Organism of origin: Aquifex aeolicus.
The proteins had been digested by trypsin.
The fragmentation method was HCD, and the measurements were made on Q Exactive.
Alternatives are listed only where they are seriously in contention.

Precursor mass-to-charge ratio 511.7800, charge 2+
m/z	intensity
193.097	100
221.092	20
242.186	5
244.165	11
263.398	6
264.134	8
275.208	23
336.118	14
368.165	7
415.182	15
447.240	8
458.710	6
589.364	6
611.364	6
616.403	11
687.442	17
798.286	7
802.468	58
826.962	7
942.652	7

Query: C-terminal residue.
Lysine [K].

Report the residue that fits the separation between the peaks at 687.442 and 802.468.
That is a gap of 115.026, so it matches aspartate (D) (residue mass 115.027).

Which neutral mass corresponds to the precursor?
Subtract 1.00728 from the m/z and multiply the result by 2: 1021.545 Da.

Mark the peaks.
y2 = 275.208, y5 = 616.403, y6 = 687.442, y7 = 802.468, b2 = 221.092, b3 = 336.118, a2 = 193.097, internal IK = 242.186, internal DADL = 415.182

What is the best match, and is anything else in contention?
1. GYDADLIKK (confidence 99%)